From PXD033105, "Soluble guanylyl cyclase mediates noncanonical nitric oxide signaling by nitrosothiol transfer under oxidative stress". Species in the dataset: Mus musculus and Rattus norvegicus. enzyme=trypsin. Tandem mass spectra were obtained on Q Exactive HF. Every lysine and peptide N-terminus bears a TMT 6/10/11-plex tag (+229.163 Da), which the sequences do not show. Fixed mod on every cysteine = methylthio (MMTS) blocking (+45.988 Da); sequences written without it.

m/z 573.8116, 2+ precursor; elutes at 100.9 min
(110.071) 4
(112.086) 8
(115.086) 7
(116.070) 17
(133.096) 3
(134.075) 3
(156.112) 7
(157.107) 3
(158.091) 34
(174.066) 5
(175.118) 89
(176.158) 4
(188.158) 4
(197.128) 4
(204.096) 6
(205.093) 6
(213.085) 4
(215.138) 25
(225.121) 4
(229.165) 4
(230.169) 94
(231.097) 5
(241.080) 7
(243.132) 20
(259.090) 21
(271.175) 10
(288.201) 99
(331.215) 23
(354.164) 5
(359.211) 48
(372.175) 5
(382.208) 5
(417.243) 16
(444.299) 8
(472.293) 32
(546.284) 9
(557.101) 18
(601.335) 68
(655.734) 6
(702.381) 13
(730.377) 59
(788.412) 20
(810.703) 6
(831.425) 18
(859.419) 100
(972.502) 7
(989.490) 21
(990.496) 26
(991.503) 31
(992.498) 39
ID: ELEEELR (80%); else EIEEELR (15%)
The sequence fits with Ile and with Leu.
Precursor neutral mass: 1145.609 Da
Peak labels (first sequence):
112.086: imm R-NH3
157.107: y1-H2O
158.091: y1-NH3
175.118: y1
215.138: int(LE-CO)
225.121: int(LE-H2O)
230.169: cleaved tag
231.097: int(EE-CO)
241.080: int(EE-H2O)
243.132: int(LE)
259.090: int(EE)
271.175: y2-NH3
288.201: y2
331.215: a1
354.164: int(LEE-H2O)
359.211: b1
372.175: int(LEE)
417.243: y3
444.299: a2
472.293: b2
546.284: y4
601.335: b3
702.381: a4
730.377: b4
788.412: y6
831.425: a5
859.419: b5
972.502: b6